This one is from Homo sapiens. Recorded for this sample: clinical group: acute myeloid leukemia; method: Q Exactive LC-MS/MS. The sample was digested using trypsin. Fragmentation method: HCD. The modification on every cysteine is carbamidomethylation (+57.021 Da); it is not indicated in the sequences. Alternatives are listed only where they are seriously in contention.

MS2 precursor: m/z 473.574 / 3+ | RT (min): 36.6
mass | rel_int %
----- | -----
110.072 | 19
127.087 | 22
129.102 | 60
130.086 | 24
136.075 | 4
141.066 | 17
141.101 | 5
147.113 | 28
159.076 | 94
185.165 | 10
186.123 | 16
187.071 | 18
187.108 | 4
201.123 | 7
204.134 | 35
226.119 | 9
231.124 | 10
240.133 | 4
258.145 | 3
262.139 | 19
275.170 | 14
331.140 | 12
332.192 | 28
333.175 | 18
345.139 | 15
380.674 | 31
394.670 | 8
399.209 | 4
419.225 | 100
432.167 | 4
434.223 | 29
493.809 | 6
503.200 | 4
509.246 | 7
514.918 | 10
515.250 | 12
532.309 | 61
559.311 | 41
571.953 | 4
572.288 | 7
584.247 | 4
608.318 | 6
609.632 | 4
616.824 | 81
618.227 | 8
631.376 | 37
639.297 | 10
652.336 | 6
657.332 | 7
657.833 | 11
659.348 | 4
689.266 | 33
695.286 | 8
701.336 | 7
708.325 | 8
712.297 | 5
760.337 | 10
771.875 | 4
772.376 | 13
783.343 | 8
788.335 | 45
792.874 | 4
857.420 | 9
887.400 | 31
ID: DADCRAVVISGAGK
Posterior probability: 0.99
Formula: C57H99N19O21S; Theoretical neutral mass: 1417.6984 Da; Share of listed intensity explained: 69%; Backbone bonds with an ion: 12 of 13
Fragment ions:
129.102  y(1)-H2O
130.086  y(1)-NH3
147.113  y(1)
159.076  a(2)
186.123  y(2)-H2O
187.071  b(2)
187.108  y(2)-NH3
201.123  internal-IS
204.134  y(2)
258.145  y(3)-NH3
275.170  y(3)
332.192  y(4)
345.139  b(6)^2
394.670  b(7)^2
419.225  y(5)
432.167  internal-DCR
503.200  internal-ADCR
532.309  y(6)
559.311  y(11)^2
616.824  y(12)^2
618.227  b(5)
631.376  y(7)
652.336  y(13)^2
689.266  b(6)
760.337  a(7)
788.335  b(7)
887.400  b(8)